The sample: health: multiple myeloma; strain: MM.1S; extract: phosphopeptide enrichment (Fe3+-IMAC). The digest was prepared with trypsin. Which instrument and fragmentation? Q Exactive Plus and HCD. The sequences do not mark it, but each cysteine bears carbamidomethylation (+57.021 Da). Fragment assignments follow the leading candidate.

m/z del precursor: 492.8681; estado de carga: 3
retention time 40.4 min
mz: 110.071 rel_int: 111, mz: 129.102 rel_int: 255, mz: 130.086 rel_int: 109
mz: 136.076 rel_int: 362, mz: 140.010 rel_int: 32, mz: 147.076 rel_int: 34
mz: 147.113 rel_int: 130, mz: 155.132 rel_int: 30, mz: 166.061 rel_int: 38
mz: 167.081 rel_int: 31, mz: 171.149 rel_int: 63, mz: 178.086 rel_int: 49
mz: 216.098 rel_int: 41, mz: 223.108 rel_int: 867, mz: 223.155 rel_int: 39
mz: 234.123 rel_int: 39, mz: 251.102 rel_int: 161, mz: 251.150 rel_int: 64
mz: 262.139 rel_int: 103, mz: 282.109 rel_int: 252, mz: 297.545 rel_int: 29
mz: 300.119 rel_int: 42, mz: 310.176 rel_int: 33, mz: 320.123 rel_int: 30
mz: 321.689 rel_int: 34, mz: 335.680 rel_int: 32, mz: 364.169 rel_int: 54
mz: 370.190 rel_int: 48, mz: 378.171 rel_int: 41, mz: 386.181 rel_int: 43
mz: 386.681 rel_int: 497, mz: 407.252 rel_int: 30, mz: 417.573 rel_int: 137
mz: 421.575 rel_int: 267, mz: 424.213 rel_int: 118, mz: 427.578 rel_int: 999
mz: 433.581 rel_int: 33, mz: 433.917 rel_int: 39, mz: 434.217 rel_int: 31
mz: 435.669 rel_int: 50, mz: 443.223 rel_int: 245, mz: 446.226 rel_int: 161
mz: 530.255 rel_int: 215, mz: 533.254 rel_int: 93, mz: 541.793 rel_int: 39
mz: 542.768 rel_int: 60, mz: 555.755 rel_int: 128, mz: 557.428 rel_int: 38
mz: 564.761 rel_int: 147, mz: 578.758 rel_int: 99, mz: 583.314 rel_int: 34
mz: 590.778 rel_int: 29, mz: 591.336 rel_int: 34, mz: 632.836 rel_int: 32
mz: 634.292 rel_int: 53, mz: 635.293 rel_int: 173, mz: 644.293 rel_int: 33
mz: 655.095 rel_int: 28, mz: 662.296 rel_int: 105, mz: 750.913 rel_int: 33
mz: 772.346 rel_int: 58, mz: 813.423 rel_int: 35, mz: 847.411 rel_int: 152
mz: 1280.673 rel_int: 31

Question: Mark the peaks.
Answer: 147.113 y1 | 262.139 y2 | 446.226 y4 | 533.254 y5 | 662.296 y6 | 847.411 y8 | 424.213 y8++ | 530.255 y10++ | 251.102 b2 | 129.102 y1-H2O | 130.086 y1-NH3 | 644.293 y6-H2O | 564.761 y11-H3PO4++ | 320.123 b3-H3PO4 | 223.108 a2 | 282.109 int(PSD-H2O) | 300.119 int(PSD) | 136.076 immonium Y

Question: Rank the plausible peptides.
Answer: {"SYS[Phospho]PDGKESPSDK": "99%"}